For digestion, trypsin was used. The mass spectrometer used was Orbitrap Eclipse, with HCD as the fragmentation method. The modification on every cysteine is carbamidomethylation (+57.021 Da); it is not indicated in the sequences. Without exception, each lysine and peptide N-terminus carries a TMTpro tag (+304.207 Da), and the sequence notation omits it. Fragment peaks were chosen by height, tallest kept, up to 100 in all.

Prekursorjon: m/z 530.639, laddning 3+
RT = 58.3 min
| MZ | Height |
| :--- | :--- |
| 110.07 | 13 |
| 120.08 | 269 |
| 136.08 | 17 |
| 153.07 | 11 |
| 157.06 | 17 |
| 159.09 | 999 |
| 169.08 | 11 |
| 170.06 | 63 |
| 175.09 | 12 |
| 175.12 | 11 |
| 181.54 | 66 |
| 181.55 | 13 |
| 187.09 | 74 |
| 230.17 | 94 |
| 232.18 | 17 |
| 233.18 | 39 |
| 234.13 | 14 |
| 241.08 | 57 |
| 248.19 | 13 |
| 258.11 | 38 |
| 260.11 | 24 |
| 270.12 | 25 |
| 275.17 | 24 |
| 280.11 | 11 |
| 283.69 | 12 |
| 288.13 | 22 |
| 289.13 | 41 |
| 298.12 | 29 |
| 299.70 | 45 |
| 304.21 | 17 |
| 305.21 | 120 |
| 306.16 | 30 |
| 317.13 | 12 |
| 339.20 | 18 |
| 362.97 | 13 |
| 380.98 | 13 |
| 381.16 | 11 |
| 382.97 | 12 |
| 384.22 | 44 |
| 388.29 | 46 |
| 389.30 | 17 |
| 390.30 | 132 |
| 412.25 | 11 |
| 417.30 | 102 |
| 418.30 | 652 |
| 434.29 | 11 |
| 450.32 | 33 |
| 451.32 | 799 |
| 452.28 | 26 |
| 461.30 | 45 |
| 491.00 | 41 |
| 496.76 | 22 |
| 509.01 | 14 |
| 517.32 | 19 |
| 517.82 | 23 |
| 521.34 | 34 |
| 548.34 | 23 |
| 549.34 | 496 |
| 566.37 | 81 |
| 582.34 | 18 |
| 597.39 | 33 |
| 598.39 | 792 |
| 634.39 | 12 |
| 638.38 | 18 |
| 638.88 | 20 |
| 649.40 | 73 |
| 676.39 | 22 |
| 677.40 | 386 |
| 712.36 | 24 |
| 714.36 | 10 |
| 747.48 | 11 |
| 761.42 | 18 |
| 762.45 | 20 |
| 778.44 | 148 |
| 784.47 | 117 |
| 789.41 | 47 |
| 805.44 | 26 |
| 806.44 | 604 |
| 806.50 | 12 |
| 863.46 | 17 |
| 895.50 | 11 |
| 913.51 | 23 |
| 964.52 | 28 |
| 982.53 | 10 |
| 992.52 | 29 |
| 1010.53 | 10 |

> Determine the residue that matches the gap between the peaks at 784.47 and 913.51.
The observed gap, 129.04, agrees with the residue mass of glutamate (E), 129.04.

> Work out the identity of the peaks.
y1+: 451.32
y2+: 598.39
y2++: 299.70
y3+: 784.47
y4+: 913.51
b1+: 418.30
b2+: 549.34
b3+: 677.40
b4+: 806.44
b5+: 992.52
y1-NH3+: 434.29
y3-NH3++: 384.22
y4-H2O+: 895.50
b4-NH3+: 789.41
a1+: 390.30
a2+: 521.34
a3+: 649.40
a4+: 778.44
a5+: 964.52
internal-QE: 258.11
internal-MQ: 260.11
imm. F: 120.08
imm. W: 159.09
cleaved tag: 305.21

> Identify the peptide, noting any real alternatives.
LMQEWFK
Confidence: 99%

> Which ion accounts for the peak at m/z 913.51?
The peak at m/z 913.51 comes from y4+, that is, the last 4 residues (EWFK), charge 1+.

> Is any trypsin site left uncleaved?
Missed sites: 0.

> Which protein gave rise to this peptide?
[F-actin]-monooxygenase MICAL3 (Mical3, Q8CJ19), residues 1884 to 1890.

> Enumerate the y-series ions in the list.
y1, y2, y3 and y4.